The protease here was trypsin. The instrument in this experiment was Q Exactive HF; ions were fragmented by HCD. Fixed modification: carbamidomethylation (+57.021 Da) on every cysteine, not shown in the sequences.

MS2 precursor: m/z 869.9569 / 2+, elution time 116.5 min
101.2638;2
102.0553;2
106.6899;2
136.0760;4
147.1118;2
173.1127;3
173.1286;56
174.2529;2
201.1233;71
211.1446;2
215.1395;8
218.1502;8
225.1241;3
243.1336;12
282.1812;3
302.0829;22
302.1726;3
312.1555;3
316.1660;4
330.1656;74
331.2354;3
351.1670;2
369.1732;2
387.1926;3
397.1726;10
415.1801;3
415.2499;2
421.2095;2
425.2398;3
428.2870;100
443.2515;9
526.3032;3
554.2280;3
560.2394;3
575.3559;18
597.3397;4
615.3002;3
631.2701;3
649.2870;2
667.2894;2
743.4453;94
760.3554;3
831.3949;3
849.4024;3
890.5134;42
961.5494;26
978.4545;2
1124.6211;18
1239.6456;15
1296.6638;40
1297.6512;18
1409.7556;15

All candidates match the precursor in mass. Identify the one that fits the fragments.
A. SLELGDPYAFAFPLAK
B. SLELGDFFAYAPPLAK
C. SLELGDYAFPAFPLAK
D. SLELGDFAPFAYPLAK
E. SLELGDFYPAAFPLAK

The answer is SLELGDYAFPAFPLAK, option C. Matched b and y ions per candidate: 13 for A, 12 for B, 17 for C, 12 for D and 13 for E.

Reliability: very high
Fragment annotation: y1 +K (147.11), y2 +A (218.15), y3 +L (331.24), y4 +P (428.29), y5 +F (575.36), y7 +PA (743.45), y8 +F (890.51), y9 +A (961.55), y10 +Y (1124.62), y11 +D (1239.65), y12 +G (1296.66), y13 +L (1409.76), b2 +SL (201.12), b3 +E (330.17), b4 +L (443.25), b6 +GD (615.30), b8 +YA (849.40), b3-H2O (312.16), b4-H2O (425.24), b7-H2O (760.36), b8-H2O (831.39), b9-H2O (978.45), a2 (173.13), a3 (302.17), internal-PL (211.14), internal-LE-CO (215.14), internal-LE-H2O (225.12), internal-LE (243.13), internal-PLA (282.18), internal-AFP (316.17), internal-ELGD (415.18), internal-PAFPL (526.30), internal-PAFPLA (597.34), immonium E (102.06), immonium Y (136.08)